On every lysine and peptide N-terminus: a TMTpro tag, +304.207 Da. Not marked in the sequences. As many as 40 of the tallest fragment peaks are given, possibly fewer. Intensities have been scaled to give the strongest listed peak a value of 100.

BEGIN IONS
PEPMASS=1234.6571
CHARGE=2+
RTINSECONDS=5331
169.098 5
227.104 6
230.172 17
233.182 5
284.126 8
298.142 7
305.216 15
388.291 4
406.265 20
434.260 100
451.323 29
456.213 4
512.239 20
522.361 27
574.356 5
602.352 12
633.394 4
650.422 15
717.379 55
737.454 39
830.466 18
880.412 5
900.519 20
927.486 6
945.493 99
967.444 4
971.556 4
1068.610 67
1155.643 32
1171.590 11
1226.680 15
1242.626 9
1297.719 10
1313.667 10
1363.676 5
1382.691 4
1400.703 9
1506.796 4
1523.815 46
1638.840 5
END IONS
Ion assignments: 451.323: y1 +K, 522.361: y2 +A, 650.422: y3 +Q, 737.454: y4 +S, 900.519: y5 +Y, 971.556: y6 +A, 1068.610: y7 +P, 1155.643: y8 +S, 1226.680: y9 +A, 1297.719: y10 +A, 1523.815: y12 +PE, 1638.840: y13 +D, 434.260: b1 +E, 602.352: b3 +PA, 717.379: b4 +D, 830.466: b5 +L, 945.493: b6 +D, 1171.590: b8 +PE, 1242.626: b9 +A, 1313.667: b10 +A, 1400.703: b11 +S, 633.394: y3-NH3, 1506.796: y12-NH3, 927.486: b6-H2O, 1382.691: b11-H2O, 406.265: a1, 574.356: a3, 169.098: internal PA, 227.104: internal PE, 284.126: internal PAD, 298.142: internal PEA, 456.213: internal PEAAS, 512.239: internal PADLD, 305.216: cleaved tag
Matches:
1. EPADLDPEAASPAYSQAK: 99%
Share of listed intensity explained: 95%
Bonds covered: 15 of 17
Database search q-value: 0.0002
Protein's organism: Mus musculus
Neutral mass: 2467.300 Da
Stretches of unproven order: P2-A3, P7-E8

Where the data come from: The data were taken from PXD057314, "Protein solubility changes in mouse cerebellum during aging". In terms of species, the sample is from Mus musculus. Recorded for this sample: run type: fraction series; material: cerebellum; fraction: 42. Digestion protease: trypsin. Spectra from Orbitrap Exploris 480, fragmentation method HCD.